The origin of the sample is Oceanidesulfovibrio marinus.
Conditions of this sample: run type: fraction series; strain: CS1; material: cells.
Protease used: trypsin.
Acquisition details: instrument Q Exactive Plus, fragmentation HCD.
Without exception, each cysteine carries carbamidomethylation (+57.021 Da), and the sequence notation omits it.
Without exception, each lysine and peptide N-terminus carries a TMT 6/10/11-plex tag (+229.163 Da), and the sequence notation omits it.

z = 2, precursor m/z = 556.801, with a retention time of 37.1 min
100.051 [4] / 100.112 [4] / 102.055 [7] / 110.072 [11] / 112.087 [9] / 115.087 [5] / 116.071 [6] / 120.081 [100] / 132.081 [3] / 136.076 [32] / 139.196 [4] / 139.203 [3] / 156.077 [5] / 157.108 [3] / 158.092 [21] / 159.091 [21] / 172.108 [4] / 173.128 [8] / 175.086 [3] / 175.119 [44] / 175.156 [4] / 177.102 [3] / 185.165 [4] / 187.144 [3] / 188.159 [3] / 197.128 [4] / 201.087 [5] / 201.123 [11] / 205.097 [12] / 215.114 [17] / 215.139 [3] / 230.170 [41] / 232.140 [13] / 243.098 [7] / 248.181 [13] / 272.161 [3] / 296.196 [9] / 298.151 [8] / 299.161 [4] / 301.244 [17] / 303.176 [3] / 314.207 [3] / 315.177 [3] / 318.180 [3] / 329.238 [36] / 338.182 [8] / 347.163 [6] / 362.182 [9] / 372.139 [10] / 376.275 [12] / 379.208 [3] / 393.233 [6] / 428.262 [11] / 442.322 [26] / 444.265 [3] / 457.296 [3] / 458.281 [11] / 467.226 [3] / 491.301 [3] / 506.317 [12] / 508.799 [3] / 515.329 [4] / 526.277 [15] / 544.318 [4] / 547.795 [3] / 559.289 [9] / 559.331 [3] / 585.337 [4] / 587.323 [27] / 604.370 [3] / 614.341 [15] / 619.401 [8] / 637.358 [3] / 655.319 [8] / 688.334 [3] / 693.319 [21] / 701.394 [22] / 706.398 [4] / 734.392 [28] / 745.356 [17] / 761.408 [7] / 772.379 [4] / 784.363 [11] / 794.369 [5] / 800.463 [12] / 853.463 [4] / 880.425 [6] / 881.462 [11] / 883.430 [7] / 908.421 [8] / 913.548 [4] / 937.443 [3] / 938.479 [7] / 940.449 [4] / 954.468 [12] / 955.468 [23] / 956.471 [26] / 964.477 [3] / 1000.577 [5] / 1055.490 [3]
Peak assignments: {"175.119": "y1 +R", "232.140": "y2 +G", "379.208": "y3 +F", "526.277": "y4 +F", "655.319": "y5 +E", "784.363": "y6 +Q[Deamidated]", "329.238": "b1 +V", "458.281": "b2 +Q[Deamidated]", "587.323": "b3 +E", "734.392": "b4 +F", "881.462": "b5 +F", "938.479": "b6 +G", "157.108": "y1-18", "158.092": "y1-17", "215.114": "y2-17", "362.182": "y3-17", "301.244": "a1", "559.331": "a3", "706.398": "a4", "853.463": "a5", "547.795": "precursor-18^2", "102.055": "immonium E", "112.087": "immonium R-17", "120.081": "immonium F", "230.170": "whole tag"}
Peptide: VQ[Deamidated]EFFGR, probability 99%
Modifications: deamidation on Q2
Molecular formula: C49[13C]4H78N11[15N]O14
Calculated mass: 1111.5865 Da
Matched intensity: 44%
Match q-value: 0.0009
Source protein: Chaperone protein DnaK (dnaK, A0A6P1ZEN0)
Organism: Oceanidesulfovibrio marinus
Stretches of unproven order: none